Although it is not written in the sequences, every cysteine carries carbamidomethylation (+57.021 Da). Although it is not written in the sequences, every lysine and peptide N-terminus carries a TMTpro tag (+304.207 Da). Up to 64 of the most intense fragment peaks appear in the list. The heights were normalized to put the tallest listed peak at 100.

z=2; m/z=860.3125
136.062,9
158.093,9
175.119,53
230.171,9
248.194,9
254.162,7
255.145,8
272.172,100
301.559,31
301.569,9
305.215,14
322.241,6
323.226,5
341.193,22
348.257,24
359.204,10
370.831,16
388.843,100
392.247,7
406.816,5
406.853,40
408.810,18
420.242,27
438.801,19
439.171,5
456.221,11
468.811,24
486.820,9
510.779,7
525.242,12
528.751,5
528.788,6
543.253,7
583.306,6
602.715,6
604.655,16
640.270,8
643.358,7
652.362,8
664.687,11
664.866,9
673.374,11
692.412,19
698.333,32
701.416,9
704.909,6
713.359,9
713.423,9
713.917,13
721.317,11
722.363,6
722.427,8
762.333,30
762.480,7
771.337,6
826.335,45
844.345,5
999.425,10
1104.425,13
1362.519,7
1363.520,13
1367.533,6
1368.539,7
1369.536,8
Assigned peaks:
y1: 175.119
y2: 272.172
y3: 439.171
b1: 420.242
b2: 583.306
b3: 698.333
b6: 999.425
y1-NH3: 158.093
y2-H2O: 254.162
y2-NH3: 255.145
y3-H3PO4: 341.193
y4-H3PO4: 456.221
a1: 392.247
intact tag: 305.215
Proposed sequence: DYDGEDS[Phospho]DS[Phospho]PR
How sure: 0.98
Formula: C57[13C]7H97N15[15N]2O34P2
Theoretical neutral mass: 1718.6035 Da
Matched intensity: 31%
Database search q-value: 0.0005
Source protein: Serine/threonine-protein kinase MRCK alpha (Cdc42bpa, Q3UU96)

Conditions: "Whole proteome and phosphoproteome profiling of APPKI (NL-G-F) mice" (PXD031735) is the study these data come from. Taxonomy: Mus musculus. The sample: material: brain. Proteolysis: trypsin. Instrument = Q Exactive HF; fragmentation = HCD.